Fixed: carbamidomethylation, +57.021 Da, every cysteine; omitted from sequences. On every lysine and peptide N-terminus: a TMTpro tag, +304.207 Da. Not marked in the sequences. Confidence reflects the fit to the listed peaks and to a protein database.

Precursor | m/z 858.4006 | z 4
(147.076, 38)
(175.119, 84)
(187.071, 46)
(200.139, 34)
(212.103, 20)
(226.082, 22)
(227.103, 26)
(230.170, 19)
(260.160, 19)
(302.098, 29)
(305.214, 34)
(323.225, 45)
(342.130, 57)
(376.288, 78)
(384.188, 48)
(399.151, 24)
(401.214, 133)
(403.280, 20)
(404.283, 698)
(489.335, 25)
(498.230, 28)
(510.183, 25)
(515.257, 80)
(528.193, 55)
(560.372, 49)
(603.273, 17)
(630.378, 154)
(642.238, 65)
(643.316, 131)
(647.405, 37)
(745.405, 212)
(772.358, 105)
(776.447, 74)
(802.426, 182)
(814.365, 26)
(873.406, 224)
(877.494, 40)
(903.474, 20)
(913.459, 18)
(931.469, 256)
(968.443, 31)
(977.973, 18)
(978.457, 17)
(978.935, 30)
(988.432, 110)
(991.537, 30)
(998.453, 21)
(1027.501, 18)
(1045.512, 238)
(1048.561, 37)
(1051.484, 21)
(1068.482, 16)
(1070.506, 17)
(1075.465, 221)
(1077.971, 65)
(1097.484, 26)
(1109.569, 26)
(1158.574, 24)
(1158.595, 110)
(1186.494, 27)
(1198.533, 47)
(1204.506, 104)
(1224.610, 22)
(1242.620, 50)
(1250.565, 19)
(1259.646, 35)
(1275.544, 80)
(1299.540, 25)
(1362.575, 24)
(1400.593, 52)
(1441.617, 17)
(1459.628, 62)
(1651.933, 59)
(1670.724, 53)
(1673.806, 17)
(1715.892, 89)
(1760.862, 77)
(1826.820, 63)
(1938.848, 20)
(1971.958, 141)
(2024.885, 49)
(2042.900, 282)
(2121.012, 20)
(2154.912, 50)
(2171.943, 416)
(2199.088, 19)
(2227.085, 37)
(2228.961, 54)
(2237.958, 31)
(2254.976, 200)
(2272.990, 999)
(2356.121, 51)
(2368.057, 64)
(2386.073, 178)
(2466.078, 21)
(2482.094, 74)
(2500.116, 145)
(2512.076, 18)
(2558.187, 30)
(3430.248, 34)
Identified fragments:
ion	m/z
y1	175.119
y3	401.214
y4	515.257
y5	643.316
y6	772.358
y7	873.406
y8	988.432
y9	1075.465
y10	1204.506
y11	1275.544
y12	1362.575
y13	1459.628
y15	1670.724
y16	1826.820
y18	2042.900
y19	2171.943
y20	2272.990
y21	2386.073
y22	2500.116
y22^2	1250.565
b1	404.283
b3	630.378
b4	745.405
b5	802.426
b6	931.469
b7	1045.512
b8	1158.595
b9	1259.646
b13	1760.862
b15	1971.958
b18	2227.085
b19	2356.121
b21	2558.187
y3-17	384.188
y4-17	498.230
y10-18	1186.494
y13-18	1441.617
y17-17	1938.848
y18-18	2024.885
y19-17	2154.912
y19-17^2	1077.971
y20-18	2254.976
y21-18	2368.057
y22-18	2482.094
b6-18	913.459
b7-18	1027.501
b9-17	1242.620
b15-17^2	977.973
a1	376.288
a6	903.474
a18	2199.088
int. GE	187.071
int. PN	212.103
int. PE	227.103
int. EDG	302.098
int. PED	342.130
int. PEDG	399.151
int. PEDGE	528.193
int. PEDGEN	642.238
tag ion	305.214
Best candidate: VPEDGENLTESERPNPSAESDTEQNPER
Certainty: high
Mods: only the fixed ones | Monoisotopic mass: 3429.5729 Da | Precursor mass error: +0.1 ppm | Bonds covered: 23 of 27 | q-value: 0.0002 | Observed mass: 3429.573 Da | Residues the ladder does not order: P2-E3, S11-E12, P14-N15, P26-E27

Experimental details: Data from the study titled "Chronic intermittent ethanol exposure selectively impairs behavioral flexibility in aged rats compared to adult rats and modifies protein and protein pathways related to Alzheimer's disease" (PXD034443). Material from Rattus norvegicus was analysed. Experimental condition: material: hippocampus; time: young adult (8 weeks old at start); tmt mix: ethanol gavage and water gavage rats; fraction: 21. The peptides come from proteins digested with trypsin. What were the spectra measured on? Q Exactive HF.